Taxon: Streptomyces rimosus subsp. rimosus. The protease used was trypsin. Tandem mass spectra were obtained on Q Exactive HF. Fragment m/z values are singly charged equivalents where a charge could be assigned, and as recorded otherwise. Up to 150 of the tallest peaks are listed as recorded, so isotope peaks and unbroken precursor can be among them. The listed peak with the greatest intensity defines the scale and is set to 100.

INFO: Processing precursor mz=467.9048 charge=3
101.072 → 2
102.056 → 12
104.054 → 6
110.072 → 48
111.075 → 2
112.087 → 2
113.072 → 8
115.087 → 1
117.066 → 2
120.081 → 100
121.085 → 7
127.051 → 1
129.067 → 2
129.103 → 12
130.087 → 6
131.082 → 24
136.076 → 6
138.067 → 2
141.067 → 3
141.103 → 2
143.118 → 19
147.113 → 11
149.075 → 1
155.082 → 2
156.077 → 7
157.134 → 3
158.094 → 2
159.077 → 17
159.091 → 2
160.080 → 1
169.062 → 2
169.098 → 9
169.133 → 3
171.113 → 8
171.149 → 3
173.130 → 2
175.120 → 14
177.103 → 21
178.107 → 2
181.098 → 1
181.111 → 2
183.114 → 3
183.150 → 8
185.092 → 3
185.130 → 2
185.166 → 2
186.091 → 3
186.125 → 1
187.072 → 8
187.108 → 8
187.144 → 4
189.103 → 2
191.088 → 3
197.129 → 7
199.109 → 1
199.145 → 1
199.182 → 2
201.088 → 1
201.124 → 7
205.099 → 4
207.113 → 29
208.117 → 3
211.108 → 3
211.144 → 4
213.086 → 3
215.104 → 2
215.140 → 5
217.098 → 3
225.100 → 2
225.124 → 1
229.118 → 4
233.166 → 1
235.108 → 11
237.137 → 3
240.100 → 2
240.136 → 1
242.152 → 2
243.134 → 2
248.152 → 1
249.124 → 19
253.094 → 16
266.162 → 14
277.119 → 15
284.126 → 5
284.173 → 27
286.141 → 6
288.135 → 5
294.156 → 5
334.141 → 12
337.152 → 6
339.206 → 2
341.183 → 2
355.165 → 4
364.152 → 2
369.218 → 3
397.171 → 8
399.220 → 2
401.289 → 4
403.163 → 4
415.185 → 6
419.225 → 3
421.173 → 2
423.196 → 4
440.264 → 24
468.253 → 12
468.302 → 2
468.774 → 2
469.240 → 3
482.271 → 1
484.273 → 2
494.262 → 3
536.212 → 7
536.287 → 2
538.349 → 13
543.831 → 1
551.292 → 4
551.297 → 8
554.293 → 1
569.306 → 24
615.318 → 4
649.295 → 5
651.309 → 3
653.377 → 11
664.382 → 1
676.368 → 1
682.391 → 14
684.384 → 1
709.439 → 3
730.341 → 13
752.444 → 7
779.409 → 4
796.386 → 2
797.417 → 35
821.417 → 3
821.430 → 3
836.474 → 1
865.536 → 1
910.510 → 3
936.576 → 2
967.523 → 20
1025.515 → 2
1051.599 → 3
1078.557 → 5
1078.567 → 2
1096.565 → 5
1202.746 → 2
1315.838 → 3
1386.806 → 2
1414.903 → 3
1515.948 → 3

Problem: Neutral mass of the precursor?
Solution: The calculation (m/z − 1.00728) × 3 returns 1400.693 Da.

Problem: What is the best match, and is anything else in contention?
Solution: ASFEGIDIEGVHK (confidence 0.99)

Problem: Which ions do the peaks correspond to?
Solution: 102.056: imm E, 110.072: imm H, 111.075: imm H M+1, 120.081: imm F, 121.085: imm F M+1, 129.103: y1-H2O, 130.087: y1-NH3, 131.082: a2, 141.067: b2-H2O, 143.118: int GI-CO, 147.113: y1, 159.077: b2, 160.080: b2 M+1, 169.062: int EG-H2O, 171.113: int GI, 187.072: int EG, 201.124: int ID-CO, 207.113: int SF-CO, 208.117: int SF-CO M+1, 215.140: int IE-CO, 217.098: int SF-H2O, 225.124: int IE-H2O, 229.118: int ID, 235.108: int SF, 237.137: int VH, 243.134: int IE, 249.124: int FE-CO, 266.162: y2-H2O, 277.119: int FE, 284.173: y2, 286.141: int GID, 288.135: b3-H2O, 294.156: int GVH, 334.141: int FEG, 364.152: int SFE, 415.185: int EGID, 421.173: int SFEG, 440.264: y4, 551.292: y5-H2O, 569.306: y5, 664.382: y6-H2O, 682.391: y6, 779.409: y7-H2O, 797.417: y7, 910.510: y8, 967.523: y9, 1078.557: y10-H2O, 1096.565: y10